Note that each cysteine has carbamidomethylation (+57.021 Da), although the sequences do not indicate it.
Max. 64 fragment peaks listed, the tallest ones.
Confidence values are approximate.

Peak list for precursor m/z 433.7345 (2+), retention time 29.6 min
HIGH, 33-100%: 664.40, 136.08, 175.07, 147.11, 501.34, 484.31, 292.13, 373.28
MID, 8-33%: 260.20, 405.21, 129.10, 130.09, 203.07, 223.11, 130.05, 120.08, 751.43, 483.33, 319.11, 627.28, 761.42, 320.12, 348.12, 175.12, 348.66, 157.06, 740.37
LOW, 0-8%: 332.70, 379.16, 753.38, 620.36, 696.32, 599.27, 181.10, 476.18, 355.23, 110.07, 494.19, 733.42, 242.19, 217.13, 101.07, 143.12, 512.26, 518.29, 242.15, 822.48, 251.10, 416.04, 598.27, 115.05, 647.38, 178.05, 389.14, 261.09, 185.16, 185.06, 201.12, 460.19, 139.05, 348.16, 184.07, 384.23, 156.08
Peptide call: DSYQLLK 0.99
Mods: none
Precursor error: -0.1 ppm
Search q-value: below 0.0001
Source protein: Transcription initiation factor TFIID subunit 5 (TAF5, Q15542)
Organism: Homo sapiens
Residues the ladder does not order: none
Peak identities: 101.07 -> immonium Q; 129.10 -> y1-H2O; 130.09 -> y1-NH3; 136.08 -> immonium Y; 147.11 -> y1; 175.07 -> a2; 185.06 -> b2-H2O; 203.07 -> b2; 223.11 -> int SY-CO; 242.15 -> int QL; 242.19 -> y2-H2O; 251.10 -> int SY; 260.20 -> y2; 292.13 -> int YQ; 332.70 -> y5^2+; 348.12 -> b3-H2O; 355.23 -> int QLL; 373.28 -> y3; 379.16 -> int SYQ; 405.21 -> int YQL; 476.18 -> b4-H2O; 483.33 -> y4-H2O; 484.31 -> y4-NH3; 494.19 -> b4; 501.34 -> y4; 518.29 -> int YQLL; 647.38 -> y5-NH3; 664.40 -> y5; 733.42 -> y6-H2O; 751.43 -> y6

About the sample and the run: The sample was prepared from Homo sapiens. Sample details: strain: JVM2; material: nuclear protein extract; genotype: BioID2 only (control); treatment: doxycycline 0.1 ug/mL and biotin 50 uM; time: 24 h; extract: streptavidin pull-down of biotinylated proteins. The digest was prepared with trypsin. Spectra were acquired by HCD fragmentation; the instrument was Orbitrap Fusion Lumos.